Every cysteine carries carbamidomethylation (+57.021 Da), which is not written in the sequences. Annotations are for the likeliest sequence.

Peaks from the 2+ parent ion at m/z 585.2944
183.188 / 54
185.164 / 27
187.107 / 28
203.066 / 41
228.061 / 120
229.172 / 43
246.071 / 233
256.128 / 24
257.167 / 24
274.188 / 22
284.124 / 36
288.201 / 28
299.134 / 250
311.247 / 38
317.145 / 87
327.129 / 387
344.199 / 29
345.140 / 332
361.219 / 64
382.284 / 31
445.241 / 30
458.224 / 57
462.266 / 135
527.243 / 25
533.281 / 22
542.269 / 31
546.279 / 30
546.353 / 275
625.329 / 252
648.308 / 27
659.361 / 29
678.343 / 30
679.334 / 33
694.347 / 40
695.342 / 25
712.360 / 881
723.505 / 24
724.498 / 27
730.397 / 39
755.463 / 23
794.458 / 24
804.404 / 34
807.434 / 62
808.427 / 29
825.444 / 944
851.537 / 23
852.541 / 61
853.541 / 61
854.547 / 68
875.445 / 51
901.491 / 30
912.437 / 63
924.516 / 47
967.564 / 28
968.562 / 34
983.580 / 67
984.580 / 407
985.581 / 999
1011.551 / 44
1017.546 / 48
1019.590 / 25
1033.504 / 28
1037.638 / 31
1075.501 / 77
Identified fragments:
187.11	int. SV
228.06	b2-18
246.07	b2
274.19	y2
317.15	a3
327.13	b3-18
345.14	b3
361.22	y3
445.24	y4-17
458.22	b4
462.27	y4
527.24	b5-18
625.33	y5
694.35	y6-18
712.36	y6
807.43	y7-18
825.44	y7
924.52	y8
1011.55	y9
Suggested sequence: (+43.01)-DSVLSYTSVR (prob. 0.99)
Molecular formula: C49H80N14O19; Calculated monoisotopic mass: 1168.5724 Da; Error: +1.6 ppm; Matched intensity: 53%; Taxon: Homo sapiens; Neutral mass: 1168.574 Da; Order taken from the database: V9-R10

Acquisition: The sample was sourced from Homo sapiens. Experimental condition: strain: BT-474; material: cultured breast cancer cells; extract: full proteome, hydrophilic strong anion exchange fractionation; fraction: 7. Digestion was done with trypsin. How were the ions fragmented? By HCD.